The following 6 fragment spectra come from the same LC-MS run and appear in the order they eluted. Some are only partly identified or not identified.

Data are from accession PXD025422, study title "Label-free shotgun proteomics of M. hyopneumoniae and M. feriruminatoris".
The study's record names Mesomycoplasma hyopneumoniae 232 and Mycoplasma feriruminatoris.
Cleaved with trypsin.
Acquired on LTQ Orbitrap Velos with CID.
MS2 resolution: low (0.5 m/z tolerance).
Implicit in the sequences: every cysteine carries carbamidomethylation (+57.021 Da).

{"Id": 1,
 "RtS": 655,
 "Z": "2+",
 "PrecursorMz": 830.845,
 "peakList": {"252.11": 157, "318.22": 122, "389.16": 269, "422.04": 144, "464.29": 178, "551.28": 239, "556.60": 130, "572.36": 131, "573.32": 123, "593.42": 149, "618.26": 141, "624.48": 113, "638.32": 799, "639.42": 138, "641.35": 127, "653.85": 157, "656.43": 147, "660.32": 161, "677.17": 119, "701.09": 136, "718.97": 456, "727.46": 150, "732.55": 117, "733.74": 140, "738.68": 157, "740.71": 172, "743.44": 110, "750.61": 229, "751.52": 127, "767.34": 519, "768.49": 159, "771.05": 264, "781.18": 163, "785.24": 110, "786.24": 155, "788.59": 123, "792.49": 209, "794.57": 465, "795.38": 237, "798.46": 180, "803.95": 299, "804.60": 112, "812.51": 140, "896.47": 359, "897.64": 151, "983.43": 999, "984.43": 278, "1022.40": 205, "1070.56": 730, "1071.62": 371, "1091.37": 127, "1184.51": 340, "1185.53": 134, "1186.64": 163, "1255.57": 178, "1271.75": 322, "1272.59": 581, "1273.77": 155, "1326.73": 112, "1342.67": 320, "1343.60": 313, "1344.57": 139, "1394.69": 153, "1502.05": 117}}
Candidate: TSEASNSSEESSSETK selected as M+1 (99%)
Order not shown by the fragments: T1-E3, S13-K16
Fragment annotation:
* 464.29 = y4
* 551.28 = y5
* 638.32 = y6
* 767.34 = y7
* 896.47 = y8
* 983.43 = y9
* 1070.56 = y10
* 1184.51 = y11
* 1271.75 = y12
* 1342.67 = y13
* 318.22 = b3
* 389.16 = b4
* 677.17 = b7
* 1022.40 = b10
* 660.32 = b7-NH3
* 1091.37 = b11-H2O
* 639.42 = y6 isotope
* 768.49 = y7 isotope
* 897.64 = y8 isotope
* 984.43 = y9 isotope
* 1071.62 = y10 isotope
* 1185.53 = y11 isotope
* 1343.60 = y13 isotope

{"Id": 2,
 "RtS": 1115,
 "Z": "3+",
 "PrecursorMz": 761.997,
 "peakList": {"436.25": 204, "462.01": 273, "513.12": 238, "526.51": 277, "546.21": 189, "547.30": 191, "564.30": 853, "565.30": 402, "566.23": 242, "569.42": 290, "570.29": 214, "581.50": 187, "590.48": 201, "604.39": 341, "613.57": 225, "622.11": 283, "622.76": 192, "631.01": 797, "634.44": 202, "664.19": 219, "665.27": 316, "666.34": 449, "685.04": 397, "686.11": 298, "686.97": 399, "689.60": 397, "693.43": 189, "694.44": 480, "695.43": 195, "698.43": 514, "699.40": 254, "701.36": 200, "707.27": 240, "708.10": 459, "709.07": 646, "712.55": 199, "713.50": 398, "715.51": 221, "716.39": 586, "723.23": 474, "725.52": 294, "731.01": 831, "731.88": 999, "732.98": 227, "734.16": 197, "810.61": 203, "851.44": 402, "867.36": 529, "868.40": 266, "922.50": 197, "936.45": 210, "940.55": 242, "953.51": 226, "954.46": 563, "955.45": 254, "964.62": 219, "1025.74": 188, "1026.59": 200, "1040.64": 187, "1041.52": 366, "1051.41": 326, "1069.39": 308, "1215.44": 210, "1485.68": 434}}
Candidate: EVKPESAQAESSSSN[Deamidated]SNDSN[Deamidated]SK (55%) / EVKPESAQAESSSSN[Deamidated]SN[Deamidated]DSNSK (20%) / EVKPESAQAESSSSNSN[Deamidated]DSN[Deamidated]SK (15%)
Fragment annotation (top candidate):
* 436.25 = y4
* 665.27 = y6
* 867.36 = y8
* 954.46 = y9
* 1041.52 = y10
* 1215.44 = y12
* 708.10 = y14++
* 851.44 = y17++
* 964.62 = y19++
* 940.55 = b9
* 622.76 = b12++
* 810.61 = b16++
* 936.45 = y9-H2O
* 922.50 = b9-H2O
* 1069.39 = b21++ or b10
* 868.40 = y8 isotope
* 955.45 = y9 isotope

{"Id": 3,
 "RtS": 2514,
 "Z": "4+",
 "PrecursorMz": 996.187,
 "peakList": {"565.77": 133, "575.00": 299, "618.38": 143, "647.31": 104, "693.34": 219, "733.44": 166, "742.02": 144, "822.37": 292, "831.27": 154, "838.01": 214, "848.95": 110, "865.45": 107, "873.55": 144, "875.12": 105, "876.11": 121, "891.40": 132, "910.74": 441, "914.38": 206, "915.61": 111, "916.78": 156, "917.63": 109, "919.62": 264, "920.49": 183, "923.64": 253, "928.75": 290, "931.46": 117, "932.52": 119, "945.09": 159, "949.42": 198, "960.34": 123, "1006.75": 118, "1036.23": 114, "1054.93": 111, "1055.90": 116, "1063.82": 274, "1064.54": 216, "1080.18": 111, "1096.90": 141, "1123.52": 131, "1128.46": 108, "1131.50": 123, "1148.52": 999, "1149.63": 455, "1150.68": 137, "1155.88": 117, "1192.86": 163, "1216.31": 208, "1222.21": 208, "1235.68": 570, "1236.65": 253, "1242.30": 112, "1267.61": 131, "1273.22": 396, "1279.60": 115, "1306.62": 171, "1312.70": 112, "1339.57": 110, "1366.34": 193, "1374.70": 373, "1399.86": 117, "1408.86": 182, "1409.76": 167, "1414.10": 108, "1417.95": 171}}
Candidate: TTTTNSNTQSSSTSTNNQSSN[Deamidated]GSQQMASPQTESSLSTAK (50%) / TTTTNSNTQSSSTSTN[Deamidated]NQSSNGSQQMASPQTESSLSTAK (15%) / TTTTNSNTQSSSTSTNN[Deamidated]QSSNGSQQMASPQTESSLSTAK (10%)
Fragment annotation (top candidate):
* 693.34 = y7
* 822.37 = y8
* 1148.52 = y11
* 1235.68 = y12
* 1306.62 = y13
* 1128.46 = y22++
* 1242.30 = y24++
* 949.42 = b9
* 1123.52 = b11
* 1273.22 = b25++
* 1131.50 = y11-NH3
* 1149.63 = y11 isotope
* 1236.65 = y12 isotope

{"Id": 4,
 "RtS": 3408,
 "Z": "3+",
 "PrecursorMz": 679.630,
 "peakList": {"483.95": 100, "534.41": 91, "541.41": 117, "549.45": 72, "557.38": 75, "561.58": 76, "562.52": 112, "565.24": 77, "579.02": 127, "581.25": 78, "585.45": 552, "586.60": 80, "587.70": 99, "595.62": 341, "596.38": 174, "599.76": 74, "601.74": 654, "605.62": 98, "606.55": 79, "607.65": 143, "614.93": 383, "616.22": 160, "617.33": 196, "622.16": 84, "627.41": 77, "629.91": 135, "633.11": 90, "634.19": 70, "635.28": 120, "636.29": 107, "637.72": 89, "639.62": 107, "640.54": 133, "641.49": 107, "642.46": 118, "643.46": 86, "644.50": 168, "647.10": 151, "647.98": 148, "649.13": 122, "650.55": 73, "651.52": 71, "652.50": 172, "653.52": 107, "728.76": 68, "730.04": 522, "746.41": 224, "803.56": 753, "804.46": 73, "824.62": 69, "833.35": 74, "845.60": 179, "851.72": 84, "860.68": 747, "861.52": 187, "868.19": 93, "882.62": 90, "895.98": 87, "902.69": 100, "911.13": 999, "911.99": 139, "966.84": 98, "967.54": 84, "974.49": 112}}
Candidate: NTTN[Deamidated]FDDFDENKPTYSK (45%) / N[Deamidated]TTNFDDFDENKPTYSK (40%) / NTTNFDDFDEN[Deamidated]KPTYSK (5%)
Fragment annotation (top candidate):
* 483.95 = y8++
* 541.41 = y9++
* 614.93 = y10++
* 730.04 = y12++
* 803.56 = y13++
* 860.68 = y14++
* 911.13 = y15++

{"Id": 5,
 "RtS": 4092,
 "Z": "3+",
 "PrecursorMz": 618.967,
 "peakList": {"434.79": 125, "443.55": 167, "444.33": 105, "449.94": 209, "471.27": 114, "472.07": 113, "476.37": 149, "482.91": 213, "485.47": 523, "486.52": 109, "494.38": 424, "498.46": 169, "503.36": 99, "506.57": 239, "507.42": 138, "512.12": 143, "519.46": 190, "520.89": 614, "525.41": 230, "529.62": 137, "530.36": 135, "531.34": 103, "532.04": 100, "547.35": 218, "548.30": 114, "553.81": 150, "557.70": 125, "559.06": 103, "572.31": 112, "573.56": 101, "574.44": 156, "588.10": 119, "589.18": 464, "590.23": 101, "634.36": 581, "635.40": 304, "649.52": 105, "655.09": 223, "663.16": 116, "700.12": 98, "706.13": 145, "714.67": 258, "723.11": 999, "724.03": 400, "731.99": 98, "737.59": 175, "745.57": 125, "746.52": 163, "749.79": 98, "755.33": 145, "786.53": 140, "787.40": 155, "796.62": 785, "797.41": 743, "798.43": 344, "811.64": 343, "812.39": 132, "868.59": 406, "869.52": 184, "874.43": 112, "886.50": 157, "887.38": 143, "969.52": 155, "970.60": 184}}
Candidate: HQLDNN[Deamidated]YTAYSSILSK (45%) / HQ[Deamidated]LDNNYTAYSSILSK (25%) / HQLDN[Deamidated]NYTAYSSILSK (25%)
Fragment annotation (top candidate):
* 547.35 = y5
* 634.36 = y6
* 868.59 = y8
* 969.52 = y9
* 485.47 = y9++
* 723.11 = b6
* 886.50 = b7
* 655.09 = b11++
* 811.64 = b14++
* 520.89 = b9-H2O++
* 494.38 = b8++ or b4
* 635.40 = y6 isotope
* 724.03 = b6 isotope
* 869.52 = y8 isotope

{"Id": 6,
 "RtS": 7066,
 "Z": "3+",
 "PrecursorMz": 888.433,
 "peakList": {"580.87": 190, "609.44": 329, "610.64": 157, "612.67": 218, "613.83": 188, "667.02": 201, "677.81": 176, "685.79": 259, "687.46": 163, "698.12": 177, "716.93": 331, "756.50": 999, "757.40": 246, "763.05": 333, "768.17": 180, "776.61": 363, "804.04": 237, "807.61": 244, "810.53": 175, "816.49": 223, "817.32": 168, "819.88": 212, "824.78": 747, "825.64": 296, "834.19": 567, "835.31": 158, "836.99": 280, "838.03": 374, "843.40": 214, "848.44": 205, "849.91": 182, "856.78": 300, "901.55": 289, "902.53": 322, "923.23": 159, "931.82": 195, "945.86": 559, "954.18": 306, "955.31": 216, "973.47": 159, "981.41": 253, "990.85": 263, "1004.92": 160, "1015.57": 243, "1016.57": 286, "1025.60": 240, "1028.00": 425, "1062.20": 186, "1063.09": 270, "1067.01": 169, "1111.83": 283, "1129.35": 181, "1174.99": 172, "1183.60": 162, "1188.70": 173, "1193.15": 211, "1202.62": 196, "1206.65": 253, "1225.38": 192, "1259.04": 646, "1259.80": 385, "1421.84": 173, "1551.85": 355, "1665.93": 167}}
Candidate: TGHLIYSENPEYFNQIFSDFIK selected as M+1 (30%) / TGHLIYSENPEYFNQIFSDFLK selected as M+1 (30%) / TGHLIYSENPEYFN[Deamidated]QIFSDFIK (20%) / TGHLIYSEN[Deamidated]PEYFNQIFSDFIK (15%)
Fragment annotation (top candidate):
* 609.44 = y5
* 756.50 = y6
* 1111.83 = y9
* 1421.84 = y11
* 824.78 = y13++
* 945.86 = y15++
* 901.55 = b8
* 1015.57 = b9
* 1551.85 = b13
* 776.61 = b13++
* 1665.93 = b14
* 954.18 = b16++
* 1259.04 = b21++
* 1193.15 = b20-H2O++
* 1062.20 = b18-H2O++ or y17-H2O++
* 610.64 = y5 isotope
* 757.40 = y6 isotope